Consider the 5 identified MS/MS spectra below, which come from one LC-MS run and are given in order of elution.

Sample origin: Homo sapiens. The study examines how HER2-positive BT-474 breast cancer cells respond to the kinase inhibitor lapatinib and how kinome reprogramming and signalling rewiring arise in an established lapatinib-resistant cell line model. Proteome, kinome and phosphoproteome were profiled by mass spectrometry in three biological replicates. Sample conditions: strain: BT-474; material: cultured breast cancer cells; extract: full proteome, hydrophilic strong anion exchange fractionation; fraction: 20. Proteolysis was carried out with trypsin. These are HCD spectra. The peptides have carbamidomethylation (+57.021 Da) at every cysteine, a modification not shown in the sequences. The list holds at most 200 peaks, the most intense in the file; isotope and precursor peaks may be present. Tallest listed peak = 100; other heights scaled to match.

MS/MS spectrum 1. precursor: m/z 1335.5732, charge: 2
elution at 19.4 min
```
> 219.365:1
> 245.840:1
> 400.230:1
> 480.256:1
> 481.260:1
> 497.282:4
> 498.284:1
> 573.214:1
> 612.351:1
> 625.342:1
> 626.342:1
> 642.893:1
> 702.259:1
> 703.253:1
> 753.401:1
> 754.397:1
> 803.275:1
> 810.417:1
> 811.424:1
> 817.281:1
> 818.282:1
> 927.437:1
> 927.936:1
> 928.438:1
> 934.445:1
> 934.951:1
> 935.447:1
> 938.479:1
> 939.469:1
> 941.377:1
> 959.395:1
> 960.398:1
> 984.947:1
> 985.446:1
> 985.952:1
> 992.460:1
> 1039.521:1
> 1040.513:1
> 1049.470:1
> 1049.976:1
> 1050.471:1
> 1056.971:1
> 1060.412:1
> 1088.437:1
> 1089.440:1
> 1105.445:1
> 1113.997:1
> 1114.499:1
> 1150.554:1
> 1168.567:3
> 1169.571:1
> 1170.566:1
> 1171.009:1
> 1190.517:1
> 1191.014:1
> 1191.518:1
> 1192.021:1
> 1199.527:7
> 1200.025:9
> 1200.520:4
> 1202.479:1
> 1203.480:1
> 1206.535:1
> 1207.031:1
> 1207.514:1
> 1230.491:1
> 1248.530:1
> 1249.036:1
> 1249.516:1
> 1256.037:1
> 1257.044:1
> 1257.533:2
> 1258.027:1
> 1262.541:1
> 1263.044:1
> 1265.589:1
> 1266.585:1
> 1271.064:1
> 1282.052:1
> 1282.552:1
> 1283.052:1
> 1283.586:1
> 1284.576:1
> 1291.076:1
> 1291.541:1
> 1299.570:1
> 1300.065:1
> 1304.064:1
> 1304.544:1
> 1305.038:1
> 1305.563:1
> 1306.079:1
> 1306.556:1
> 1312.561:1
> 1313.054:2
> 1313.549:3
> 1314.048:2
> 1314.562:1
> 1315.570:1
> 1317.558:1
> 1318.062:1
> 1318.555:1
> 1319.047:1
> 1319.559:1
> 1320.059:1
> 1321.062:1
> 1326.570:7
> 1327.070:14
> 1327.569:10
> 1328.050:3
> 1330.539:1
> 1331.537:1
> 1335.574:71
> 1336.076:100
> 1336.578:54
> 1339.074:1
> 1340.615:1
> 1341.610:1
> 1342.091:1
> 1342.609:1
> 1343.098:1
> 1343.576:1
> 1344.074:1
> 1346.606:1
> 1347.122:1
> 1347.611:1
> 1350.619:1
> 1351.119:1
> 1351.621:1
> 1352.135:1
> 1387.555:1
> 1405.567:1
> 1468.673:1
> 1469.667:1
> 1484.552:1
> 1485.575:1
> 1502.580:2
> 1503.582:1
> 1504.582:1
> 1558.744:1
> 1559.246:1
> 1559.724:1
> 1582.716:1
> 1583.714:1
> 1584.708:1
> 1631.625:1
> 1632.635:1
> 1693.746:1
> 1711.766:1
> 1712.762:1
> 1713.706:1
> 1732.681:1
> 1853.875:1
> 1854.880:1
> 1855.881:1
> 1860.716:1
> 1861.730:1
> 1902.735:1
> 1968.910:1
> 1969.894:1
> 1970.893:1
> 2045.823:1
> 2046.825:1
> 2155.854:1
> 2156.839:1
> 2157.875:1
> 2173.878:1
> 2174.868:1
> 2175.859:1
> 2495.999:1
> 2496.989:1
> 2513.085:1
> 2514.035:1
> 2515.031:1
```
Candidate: [+42.0106]-EDGNEEDKENQGDETQGQQPPQR
Confidence in the match: high, 90%
Calculated mass: 2669.1073 Da | Precursor error: +9.2 ppm | Matched intensity: 16% | Cleavages seen: 14 of 22 | Protein: Y-box-binding protein 1 (YBX1, P67809) | Protein positions: 257-279
Peaks accounted for: 1327.070 (parent-NH3^2) | 1327.569 (parent-NH3^2 M+1) | 1326.570 (parent-H2O^2) | 497.282 (y4) | 1168.567 (y10) | 2174.868 (b19 M+1) | 1169.571 (y10 M+1) | 2173.878 (b19) | 810.417 (y7) | 1039.521 (y9) | 1340.615 (y12) | 498.284 (y4 M+1) | 1582.716 (y14) | 625.342 (y5) | 1711.766 (y15) | 1583.714 (y14 M+1) | 480.256 (y4-NH3) | 2175.859 (b19 M+2) | 1712.762 (y15 M+1) | 1468.673 (y13) | 1341.610 (y12 M+1) | 1342.609 (y12 M+2) | 938.479 (y8) | 1860.716 (b16) | 1170.566 (y10 M+2) | 400.230 (y3) | 811.424 (y7 M+1) | 2155.854 (b19-H2O) | 2496.989 (b22 M+1) | 1283.586 (y11) | 1469.667 (y13 M+1) | 1484.552 (b13-H2O) | 1861.730 (b16 M+1) | 626.342 (y5 M+1) | 1584.708 (y14 M+2) | 753.401 (y6) | 2495.999 (b22) | 1266.585 (y11-NH3) | 1265.589 (y11-H2O) | 481.260 (y4-NH3 M+1) | 1150.554 (y10-H2O) | 754.397 (y6 M+1) | 1693.746 (y15-H2O)

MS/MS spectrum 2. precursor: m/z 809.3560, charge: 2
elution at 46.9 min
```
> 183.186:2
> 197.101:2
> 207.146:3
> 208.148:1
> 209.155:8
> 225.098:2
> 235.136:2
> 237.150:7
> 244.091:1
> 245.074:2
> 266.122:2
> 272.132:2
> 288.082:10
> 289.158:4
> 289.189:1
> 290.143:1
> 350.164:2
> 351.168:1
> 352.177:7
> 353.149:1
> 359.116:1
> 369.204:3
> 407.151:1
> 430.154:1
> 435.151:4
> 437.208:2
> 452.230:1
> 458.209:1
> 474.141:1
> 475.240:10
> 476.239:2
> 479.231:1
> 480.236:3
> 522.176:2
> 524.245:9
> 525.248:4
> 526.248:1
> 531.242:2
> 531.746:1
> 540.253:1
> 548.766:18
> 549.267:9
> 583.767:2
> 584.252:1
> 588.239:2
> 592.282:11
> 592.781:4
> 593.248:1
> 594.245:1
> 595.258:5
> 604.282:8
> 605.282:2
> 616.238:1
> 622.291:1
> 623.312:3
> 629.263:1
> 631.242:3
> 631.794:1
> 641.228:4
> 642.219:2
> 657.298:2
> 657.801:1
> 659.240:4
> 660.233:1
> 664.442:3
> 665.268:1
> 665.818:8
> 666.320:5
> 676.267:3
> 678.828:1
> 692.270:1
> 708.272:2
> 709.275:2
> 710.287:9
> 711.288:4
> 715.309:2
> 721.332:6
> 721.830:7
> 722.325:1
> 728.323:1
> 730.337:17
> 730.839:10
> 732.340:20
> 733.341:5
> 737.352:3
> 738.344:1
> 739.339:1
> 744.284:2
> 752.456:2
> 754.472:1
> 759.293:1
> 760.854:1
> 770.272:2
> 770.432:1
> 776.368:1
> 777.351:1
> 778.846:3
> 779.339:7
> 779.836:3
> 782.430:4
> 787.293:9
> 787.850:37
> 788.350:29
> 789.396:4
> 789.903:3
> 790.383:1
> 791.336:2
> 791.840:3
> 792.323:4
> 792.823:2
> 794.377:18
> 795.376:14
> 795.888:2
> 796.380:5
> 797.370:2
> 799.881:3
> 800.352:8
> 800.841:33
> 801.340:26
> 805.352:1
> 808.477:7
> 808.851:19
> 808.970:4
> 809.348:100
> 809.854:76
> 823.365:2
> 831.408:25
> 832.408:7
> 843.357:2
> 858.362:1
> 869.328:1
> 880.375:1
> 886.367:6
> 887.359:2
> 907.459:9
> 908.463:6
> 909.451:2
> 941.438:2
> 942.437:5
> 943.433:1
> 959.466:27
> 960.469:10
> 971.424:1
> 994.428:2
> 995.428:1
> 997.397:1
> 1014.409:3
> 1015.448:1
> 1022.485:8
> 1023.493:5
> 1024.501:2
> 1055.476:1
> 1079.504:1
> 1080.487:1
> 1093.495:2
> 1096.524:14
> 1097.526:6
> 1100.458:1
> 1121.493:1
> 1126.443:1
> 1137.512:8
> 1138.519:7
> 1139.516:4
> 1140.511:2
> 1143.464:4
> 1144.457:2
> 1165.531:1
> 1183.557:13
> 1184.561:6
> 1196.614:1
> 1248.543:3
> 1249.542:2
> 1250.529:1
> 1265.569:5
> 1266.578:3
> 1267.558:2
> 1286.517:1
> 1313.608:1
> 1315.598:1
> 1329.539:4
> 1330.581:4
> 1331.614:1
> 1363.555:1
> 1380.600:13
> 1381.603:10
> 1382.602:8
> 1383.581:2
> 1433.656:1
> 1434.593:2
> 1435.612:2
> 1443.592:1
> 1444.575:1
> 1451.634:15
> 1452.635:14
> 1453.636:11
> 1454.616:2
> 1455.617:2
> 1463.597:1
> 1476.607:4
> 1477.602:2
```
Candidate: [+43.0058]-DEFSHQVQEWNR
Confidence in the match: very high, 99%
Calculated mass: 1616.6968 Da | Precursor error: +0.4 ppm | Matched intensity: 54% | Cleavages seen: 11 of 11 | Protein: Transcription elongation factor SPT6 (SUPT6H, Q7KZ85) | Protein positions: 696-707
Peaks accounted for: 809.348 (parent^2) | 809.854 (parent^2 M+1) | 800.841 (parent-NH3^2) | 959.466 (y7) | 801.340 (parent-NH3^2 M+1) | 831.408 (y6) | 732.340 (y5) | 548.766 (y8^2) | 730.337 (y11^2) | 1096.524 (y8) | 1183.557 (y9) | 592.282 (y9^2) | 288.082 (b2) | 475.240 (y3) | 960.469 (y7 M+1) | 730.839 (y11^2 M+1) | 549.267 (y8^2 M+1) | 787.293 (b6) | 800.352 (parent-H2O^2) | 665.818 (y10^2) | 604.282 (y4) | 832.408 (y6 M+1) | 721.830 (y11-NH3^2) | 1097.526 (y8 M+1) | 886.367 (b7) | 1184.561 (y9 M+1) | 721.332 (y11-H2O^2) | 733.341 (y5 M+1) | 666.320 (y10^2 M+1) | 942.437 (y7-NH3) | 641.228 (b5-H2O) | 435.151 (b3) | 592.781 (y9^2 M+1) | 1329.539 (b10) | 289.158 (y2) | 659.240 (b5) | 1143.464 (b9) | 480.236 (y7^2) | 631.242 (a5) | 225.098 (internal SH) | 583.767 (y9-NH3^2) | 657.298 (y10-NH3^2) | 522.176 (b4) | 715.309 (y5-NH3) | 197.101 (internal SH-CO) | 266.122 (internal HQ) | 272.132 (y2-NH3) | 476.239 (y3 M+1) | 770.272 (b6-NH3) | 605.282 (y4 M+1) | 657.801 (y10-NH3^2 M+1) | 407.151 (a3) | 458.209 (y3-NH3) | 1443.592 (b11) | 997.397 (b8-NH3) | 1079.504 (y8-NH3) | 943.433 (y7-NH3 M+1) | 722.325 (y11-NH3^2 M+1) | 1126.443 (b9-NH3) | 1313.608 (y10-NH3) | 540.253 (y8-NH3^2)

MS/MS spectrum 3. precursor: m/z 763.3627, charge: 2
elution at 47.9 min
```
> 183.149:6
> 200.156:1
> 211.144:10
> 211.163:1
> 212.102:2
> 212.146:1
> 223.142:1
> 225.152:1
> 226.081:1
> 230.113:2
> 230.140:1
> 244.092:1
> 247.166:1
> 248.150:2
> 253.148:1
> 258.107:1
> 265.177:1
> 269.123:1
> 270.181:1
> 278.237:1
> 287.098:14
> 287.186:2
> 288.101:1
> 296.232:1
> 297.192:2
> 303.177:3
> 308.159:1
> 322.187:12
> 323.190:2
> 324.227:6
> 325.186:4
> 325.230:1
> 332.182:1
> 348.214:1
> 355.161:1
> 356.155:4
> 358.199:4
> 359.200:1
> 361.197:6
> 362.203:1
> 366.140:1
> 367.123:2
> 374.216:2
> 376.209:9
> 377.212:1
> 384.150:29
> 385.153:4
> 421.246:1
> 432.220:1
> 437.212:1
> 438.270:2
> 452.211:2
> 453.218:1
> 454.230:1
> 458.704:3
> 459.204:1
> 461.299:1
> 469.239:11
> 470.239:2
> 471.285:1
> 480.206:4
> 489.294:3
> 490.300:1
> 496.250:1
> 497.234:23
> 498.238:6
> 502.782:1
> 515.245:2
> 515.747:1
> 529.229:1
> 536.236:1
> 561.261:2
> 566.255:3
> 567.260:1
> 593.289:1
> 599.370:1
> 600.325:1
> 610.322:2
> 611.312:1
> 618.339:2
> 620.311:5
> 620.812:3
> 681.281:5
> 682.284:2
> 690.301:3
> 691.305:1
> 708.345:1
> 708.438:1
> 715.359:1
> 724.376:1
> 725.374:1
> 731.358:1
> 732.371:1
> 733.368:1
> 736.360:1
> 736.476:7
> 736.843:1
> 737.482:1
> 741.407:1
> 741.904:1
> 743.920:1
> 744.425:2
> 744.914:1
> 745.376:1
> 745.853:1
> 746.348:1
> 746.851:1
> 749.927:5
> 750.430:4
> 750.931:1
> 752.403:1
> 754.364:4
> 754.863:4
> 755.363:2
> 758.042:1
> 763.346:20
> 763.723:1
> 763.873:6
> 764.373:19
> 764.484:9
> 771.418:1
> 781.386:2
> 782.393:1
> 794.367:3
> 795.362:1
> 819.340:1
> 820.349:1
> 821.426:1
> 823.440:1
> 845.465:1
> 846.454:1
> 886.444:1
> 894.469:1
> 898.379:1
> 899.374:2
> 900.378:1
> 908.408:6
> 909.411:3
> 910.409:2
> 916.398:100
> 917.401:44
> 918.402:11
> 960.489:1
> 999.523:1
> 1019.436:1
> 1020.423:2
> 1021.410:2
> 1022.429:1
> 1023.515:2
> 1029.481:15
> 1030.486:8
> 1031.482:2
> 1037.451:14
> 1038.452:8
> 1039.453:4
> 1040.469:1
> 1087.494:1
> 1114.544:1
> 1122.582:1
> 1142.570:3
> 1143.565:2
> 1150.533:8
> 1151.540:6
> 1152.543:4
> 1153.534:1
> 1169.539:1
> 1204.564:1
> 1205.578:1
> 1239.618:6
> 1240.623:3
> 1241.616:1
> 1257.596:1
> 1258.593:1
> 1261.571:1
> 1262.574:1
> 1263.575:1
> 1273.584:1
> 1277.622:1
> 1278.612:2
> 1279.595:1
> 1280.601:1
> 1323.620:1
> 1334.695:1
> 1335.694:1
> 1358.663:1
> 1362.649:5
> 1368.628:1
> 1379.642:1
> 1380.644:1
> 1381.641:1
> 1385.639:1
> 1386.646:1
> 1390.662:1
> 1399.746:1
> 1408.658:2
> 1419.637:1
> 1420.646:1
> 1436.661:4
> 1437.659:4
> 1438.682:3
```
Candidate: [+43.0058]-ENPLLPEEEEQR
Confidence in the match: very high, 99%
Calculated mass: 1524.7056 Da | Precursor error: +3.4 ppm | Matched intensity: 54% | Cleavages seen: 9 of 11 | Protein: Eukaryotic translation initiation factor 4 gamma 2 (EIF4G2, P78344) | Protein positions: 189-200
Peaks accounted for: 916.398 (y7) | 917.401 (y7 M+1) | 384.150 (b3) | 497.234 (b4) | 1029.481 (y8) | 287.098 (b2) | 469.239 (a4) | 918.402 (y7 M+2) | 211.144 (internal PL) | 1030.486 (y8 M+1) | 183.149 (internal PL-CO) | 1239.618 (y10) | 324.227 (internal PLL) | 498.238 (b4 M+1) | 620.311 (y10^2) | 325.186 (internal NPL) | 385.153 (b3 M+1) | 480.206 (b4-NH3) | 356.155 (a3) | 1240.623 (y10 M+1) | 620.812 (y10^2 M+1) | 303.177 (y2) | 690.301 (y5) | 1142.570 (y9) | 458.704 (y7^2) | 899.374 (y7-NH3) | 470.239 (a4 M+1) | 212.102 (internal NP) | 1031.482 (y8 M+2) | 230.113 (internal EQ-CO) | 610.322 (b5) | 515.245 (y8^2) | 561.261 (y4) | 367.123 (b3-NH3) | 1143.565 (y9 M+1) | 438.270 (internal NPLL) | 819.340 (y6) | 898.379 (y7-H2O) | 593.289 (b5-NH3) | 258.107 (internal EQ) | 1241.616 (y10 M+2) | 288.101 (b2 M+1) | 212.146 (internal PL M+1) | 611.312 (y10-H2O^2) | 325.230 (internal PLL M+1) | 459.204 (y7^2 M+1) | 432.220 (y3) | 515.747 (y8^2 M+1) | 691.305 (y5 M+1) | 820.349 (y6 M+1) | 900.378 (y7-NH3 M+1) | 366.140 (b3-H2O)

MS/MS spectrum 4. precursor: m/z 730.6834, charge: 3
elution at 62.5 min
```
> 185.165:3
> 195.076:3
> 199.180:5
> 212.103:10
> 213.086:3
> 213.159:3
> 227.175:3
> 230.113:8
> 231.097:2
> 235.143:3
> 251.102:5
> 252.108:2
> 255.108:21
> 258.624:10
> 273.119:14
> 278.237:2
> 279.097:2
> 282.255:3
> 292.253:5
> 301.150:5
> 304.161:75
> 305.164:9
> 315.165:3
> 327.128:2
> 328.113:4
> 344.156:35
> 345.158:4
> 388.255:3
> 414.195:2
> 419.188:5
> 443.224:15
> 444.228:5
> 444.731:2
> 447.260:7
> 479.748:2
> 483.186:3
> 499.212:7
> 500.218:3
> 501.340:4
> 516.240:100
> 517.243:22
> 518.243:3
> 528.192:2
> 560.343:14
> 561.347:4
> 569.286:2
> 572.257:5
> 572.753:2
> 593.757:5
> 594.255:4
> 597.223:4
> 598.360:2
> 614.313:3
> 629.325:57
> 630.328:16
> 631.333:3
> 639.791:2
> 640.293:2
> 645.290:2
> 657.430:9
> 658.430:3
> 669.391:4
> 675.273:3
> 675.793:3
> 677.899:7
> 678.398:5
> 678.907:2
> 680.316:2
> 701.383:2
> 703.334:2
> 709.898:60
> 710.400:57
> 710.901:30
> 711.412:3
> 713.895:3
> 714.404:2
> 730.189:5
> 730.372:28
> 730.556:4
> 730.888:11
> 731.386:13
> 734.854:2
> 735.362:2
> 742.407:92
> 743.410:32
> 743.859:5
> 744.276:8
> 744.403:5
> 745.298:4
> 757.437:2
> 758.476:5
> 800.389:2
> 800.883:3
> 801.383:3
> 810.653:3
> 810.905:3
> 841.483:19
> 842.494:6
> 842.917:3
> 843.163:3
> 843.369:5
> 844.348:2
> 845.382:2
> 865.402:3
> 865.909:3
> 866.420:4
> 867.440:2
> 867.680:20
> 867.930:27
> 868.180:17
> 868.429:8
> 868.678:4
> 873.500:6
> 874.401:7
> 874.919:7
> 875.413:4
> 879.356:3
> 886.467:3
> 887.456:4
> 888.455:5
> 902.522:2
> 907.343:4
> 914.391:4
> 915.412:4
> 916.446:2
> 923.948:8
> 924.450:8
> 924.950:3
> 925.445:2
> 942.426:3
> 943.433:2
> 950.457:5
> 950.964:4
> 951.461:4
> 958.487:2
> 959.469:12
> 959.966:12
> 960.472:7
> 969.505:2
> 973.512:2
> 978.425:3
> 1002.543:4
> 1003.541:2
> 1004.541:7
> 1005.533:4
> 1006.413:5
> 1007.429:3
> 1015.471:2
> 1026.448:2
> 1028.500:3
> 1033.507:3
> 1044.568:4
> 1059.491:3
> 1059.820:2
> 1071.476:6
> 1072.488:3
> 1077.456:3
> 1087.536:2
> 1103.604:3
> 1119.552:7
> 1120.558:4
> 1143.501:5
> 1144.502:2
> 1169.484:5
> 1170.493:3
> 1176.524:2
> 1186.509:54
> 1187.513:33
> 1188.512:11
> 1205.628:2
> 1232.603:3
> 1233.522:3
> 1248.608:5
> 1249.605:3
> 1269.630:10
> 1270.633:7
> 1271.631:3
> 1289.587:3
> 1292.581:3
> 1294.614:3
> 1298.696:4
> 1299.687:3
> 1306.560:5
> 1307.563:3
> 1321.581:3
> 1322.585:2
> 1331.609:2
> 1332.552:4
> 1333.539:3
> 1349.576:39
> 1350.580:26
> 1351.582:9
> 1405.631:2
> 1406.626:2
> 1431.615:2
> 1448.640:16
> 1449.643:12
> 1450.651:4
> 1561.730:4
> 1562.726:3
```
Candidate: [+43.0058]-TQAVFNHTEDYVLLPDER
Confidence in the match: very high, 99%
Calculated mass: 2189.0389 Da | Precursor error: -4.8 ppm | Matched intensity: 58% | Cleavages seen: 14 of 17 | Protein: Cleavage stimulation factor subunit 1 (CSTF1, Q05048) | Protein positions: 357-374
Peaks accounted for: 516.240 (y4) | 742.407 (y6) | 304.161 (y2) | 629.325 (y5) | 1186.509 (b10) | 1349.576 (b11) | 344.156 (b3) | 1187.513 (b10 M+1) | 743.410 (y6 M+1) | 1350.580 (b11 M+1) | 517.243 (y4 M+1) | 255.108 (b2-H2O) | 841.483 (y7) | 630.328 (y5 M+1) | 1448.640 (b12) | 443.224 (b4) | 273.119 (b2) | 959.469 (y16^2) | 959.966 (y16^2 M+1) | 1449.643 (b12 M+1) | 1188.512 (b10 M+2) | 258.624 (y4^2) | 1351.582 (b11 M+2) | 305.164 (y2 M+1) | 923.948 (y15^2) | 924.450 (y15^2 M+1) | 1004.541 (y8) | 499.212 (y4-NH3) | 960.472 (y16^2 M+2) | 842.494 (y7 M+1) | 1071.476 (b9) | 743.859 (y12^2) | 1169.484 (b10-NH3) | 199.180 (internal LL-CO) | 419.188 (y3) | 444.228 (b4 M+1) | 593.757 (b10^2) | 251.102 (internal DY-CO) | 950.457 (y16-H2O^2) | 1248.608 (y10) | 594.255 (b10^2 M+1) | 951.461 (y16-H2O^2 M+2) | 1450.651 (b12 M+2) | 1561.730 (b13) | 345.158 (b3 M+1) | 950.964 (y16-H2O^2 M+1) | 1332.552 (b11-NH3) | 213.159 (internal VL) | 518.243 (y4 M+2) | 865.909 (y14-NH3^2) | 213.086 (internal PD) | 1321.581 (a11) | 800.883 (y13^2) | 1072.488 (b9 M+1) | 801.383 (y13^2 M+1) | 227.175 (internal LL) | 924.950 (y15^2 M+2) | 1562.726 (b13 M+1) | 185.165 (internal VL-CO) | 631.333 (y5 M+2) | 1249.605 (y10 M+1) | 865.402 (y14-H2O^2) | 315.165 (y5^2) | 1170.493 (b10-NH3 M+1) | 500.218 (y4-NH3 M+1) | 483.186 (internal HTED) | 1431.615 (b12-NH3) | 735.362 (y12-H2O^2 M+1) | 231.097 (internal TE) | 1322.585 (a11 M+1) | 279.097 (internal DY) | 734.854 (y12-H2O^2) | 925.445 (y15^2 M+3) | 252.108 (internal NH) | 327.128 (b3-NH3)

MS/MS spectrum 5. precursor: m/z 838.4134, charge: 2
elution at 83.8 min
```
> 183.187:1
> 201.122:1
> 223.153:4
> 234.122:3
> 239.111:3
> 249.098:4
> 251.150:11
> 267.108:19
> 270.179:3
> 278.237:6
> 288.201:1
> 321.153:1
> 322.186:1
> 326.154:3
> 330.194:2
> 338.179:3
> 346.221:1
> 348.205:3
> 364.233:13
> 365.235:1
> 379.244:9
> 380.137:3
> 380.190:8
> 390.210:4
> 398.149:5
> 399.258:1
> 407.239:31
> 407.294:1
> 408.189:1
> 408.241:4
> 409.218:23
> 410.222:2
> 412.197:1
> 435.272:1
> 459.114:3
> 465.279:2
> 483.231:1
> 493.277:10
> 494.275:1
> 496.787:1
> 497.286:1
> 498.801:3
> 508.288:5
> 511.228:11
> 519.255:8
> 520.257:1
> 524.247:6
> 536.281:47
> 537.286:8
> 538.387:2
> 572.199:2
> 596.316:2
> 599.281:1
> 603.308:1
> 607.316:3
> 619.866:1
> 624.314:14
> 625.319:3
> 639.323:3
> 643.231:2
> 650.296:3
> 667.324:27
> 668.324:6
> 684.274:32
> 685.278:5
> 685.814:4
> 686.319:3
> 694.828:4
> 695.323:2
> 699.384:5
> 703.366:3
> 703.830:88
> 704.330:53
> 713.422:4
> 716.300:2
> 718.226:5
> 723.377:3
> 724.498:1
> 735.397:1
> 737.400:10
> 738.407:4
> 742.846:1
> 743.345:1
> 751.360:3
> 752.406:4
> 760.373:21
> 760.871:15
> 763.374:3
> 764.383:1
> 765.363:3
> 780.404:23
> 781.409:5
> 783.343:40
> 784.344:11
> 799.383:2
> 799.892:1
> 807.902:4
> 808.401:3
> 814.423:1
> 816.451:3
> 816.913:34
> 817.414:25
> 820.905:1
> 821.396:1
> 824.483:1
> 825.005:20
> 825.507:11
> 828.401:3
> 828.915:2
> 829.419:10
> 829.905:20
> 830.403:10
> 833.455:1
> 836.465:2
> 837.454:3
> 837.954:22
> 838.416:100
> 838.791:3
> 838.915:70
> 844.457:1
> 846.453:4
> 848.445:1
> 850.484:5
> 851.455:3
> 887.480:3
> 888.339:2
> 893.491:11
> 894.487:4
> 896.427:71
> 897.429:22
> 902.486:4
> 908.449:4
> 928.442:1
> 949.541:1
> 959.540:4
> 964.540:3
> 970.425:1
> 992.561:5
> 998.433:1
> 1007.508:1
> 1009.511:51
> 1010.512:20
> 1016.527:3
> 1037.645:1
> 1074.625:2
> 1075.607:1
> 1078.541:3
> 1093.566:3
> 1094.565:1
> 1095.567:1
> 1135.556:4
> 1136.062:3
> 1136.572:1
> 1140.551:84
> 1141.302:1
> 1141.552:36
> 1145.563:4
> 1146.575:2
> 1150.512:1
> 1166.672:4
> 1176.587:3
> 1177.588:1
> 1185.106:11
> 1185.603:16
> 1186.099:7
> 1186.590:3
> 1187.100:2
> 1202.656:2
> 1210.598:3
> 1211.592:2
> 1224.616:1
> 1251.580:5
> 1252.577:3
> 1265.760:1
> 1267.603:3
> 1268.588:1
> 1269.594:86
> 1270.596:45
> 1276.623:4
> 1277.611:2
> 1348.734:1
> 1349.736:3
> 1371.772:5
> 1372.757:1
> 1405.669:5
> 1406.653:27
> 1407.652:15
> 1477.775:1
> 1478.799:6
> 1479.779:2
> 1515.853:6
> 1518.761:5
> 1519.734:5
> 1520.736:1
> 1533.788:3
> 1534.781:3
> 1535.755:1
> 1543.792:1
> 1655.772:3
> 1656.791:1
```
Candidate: [+43.0058]-LLHEMILVCDAYR
Confidence in the match: very high, 99%
Calculated mass: 1674.8222 Da | Precursor error: -5.9 ppm | Matched intensity: 72% | Cleavages seen: 12 of 12 | Protein: Coatomer subunit beta (COPB1, P53618) | Protein positions: 94-106
Peaks accounted for: 838.416 (parent^2) | 703.830 (y11^2) | 1269.594 (y10) | 1140.551 (y9) | 896.427 (y7) | 838.915 (parent^2 M+1) | 704.330 (y11^2 M+1) | 1009.511 (y8) | 536.281 (b4) | 1270.596 (y10 M+1) | 783.343 (y6) | 1141.552 (y9 M+1) | 684.274 (y5) | 407.239 (b3) | 1406.653 (y11) | 667.324 (b5) | 780.404 (b6) | 409.218 (y3) | 897.429 (y7 M+1) | 760.373 (y12^2) | 1010.512 (y8 M+1) | 829.905 (parent-NH3^2) | 267.108 (internal HE) | 760.871 (y12^2 M+1) | 1407.652 (y11 M+1) | 893.491 (b7) | 784.344 (y6 M+1) | 251.150 (internal LH) | 511.228 (internal LHEM) | 829.419 (parent-H2O^2) | 830.403 (parent-NH3^2 M+1) | 379.244 (a3) | 537.286 (b4 M+1) | 380.190 (internal LHE) | 524.247 (y4) | 668.324 (b5 M+1) | 781.409 (b6 M+1) | 992.561 (b8) | 398.149 (internal HEM) | 1251.580 (y10-H2O) | 685.278 (y5 M+1) | 508.288 (a4) | 1519.734 (y12) | 694.828 (y11-H2O^2) | 408.241 (b3 M+1) | 249.098 (internal HE-H2O) | 894.487 (b7 M+1) | 752.406 (a6) | 223.153 (internal LH-CO) | 1267.603 (b10) | 338.179 (y2) | 239.111 (internal HE-CO) | 380.137 (internal HEM-H2O) | 1252.577 (y10-H2O M+1) | 751.360 (b12^2) | 270.179 (b2) | 639.323 (a5) | 410.222 (y3 M+1) | 1520.736 (y12 M+1) | 321.153 (y2-NH3) | 496.787 (b8^2) | 497.286 (b8^2 M+1)